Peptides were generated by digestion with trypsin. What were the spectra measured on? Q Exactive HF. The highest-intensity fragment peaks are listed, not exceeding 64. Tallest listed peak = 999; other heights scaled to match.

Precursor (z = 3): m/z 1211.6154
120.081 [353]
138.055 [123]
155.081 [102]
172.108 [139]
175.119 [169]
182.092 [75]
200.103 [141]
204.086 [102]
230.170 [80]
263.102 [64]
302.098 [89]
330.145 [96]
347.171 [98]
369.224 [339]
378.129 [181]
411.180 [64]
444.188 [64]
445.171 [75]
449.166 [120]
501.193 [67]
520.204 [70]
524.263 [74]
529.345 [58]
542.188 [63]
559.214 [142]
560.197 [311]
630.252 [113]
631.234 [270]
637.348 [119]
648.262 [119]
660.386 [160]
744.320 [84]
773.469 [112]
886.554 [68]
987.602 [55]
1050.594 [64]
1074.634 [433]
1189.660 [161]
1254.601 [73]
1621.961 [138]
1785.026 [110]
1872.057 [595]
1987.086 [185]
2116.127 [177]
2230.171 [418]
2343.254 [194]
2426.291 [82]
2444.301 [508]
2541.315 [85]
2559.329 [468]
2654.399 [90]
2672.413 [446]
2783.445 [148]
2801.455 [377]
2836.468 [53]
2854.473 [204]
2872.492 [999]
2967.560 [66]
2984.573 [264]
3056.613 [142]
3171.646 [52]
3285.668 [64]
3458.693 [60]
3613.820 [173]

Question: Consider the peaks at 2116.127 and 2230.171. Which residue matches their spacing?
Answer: Gap of 114.044 observed, consistent with residue mass 114.043 for asparagine (N).

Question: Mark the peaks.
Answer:
m/z 175.119: y1 +R
m/z 529.345: y4 +QLL
m/z 660.386: y5 +M
m/z 773.469: y6 +I
m/z 886.554: y7 +L
m/z 987.602: y8 +T
m/z 1074.634: y9 +S
m/z 1189.660: y10 +D
m/z 1621.961: y11 +K(+304.21)
m/z 1785.026: y12 +Y
m/z 1872.057: y13 +S
m/z 1987.086: y14 +D
m/z 2116.127: y15 +E
m/z 2230.171: y16 +N
m/z 2343.254: y17 +L
m/z 2444.301: y18 +T
m/z 2559.329: y19 +D
m/z 2672.413: y20 +L
m/z 2801.455: y21 +E
m/z 2872.492: y22 +A
m/z 3056.613: y24 +AI
m/z 3171.646: y25 +D
m/z 200.103: b2 +QA
m/z 347.171: b3 +F
m/z 648.262: b6 +DDA
m/z 3458.693: b28
m/z 2426.291: y18-H2O
m/z 2541.315: y19-H2O
m/z 2654.399: y20-H2O
m/z 2783.445: y21-H2O
m/z 2854.473: y22-H2O
m/z 2967.560: y23-H2O
m/z 182.092: b2-H2O
m/z 330.145: b3-NH3
m/z 444.188: b4-H2O
m/z 445.171: b4-NH3
m/z 559.214: b5-H2O
m/z 560.197: b5-NH3
m/z 630.252: b6-H2O
m/z 631.234: b6-NH3
m/z 744.320: b7-NH3
m/z 172.108: a2
m/z 263.102: internal FD
m/z 302.098: internal DDA
m/z 378.129: internal FDD
m/z 449.166: internal AFDD
m/z 120.081: imm(F)

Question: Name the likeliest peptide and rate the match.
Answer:
1. QAFDDAIAELDTLNEDSYK(+304.21)DSTLIMQLLR (prob. 0.99)

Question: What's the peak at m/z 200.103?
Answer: For m/z 200.103, the assignment is b2: the first 2 residues (QA), charge 1+.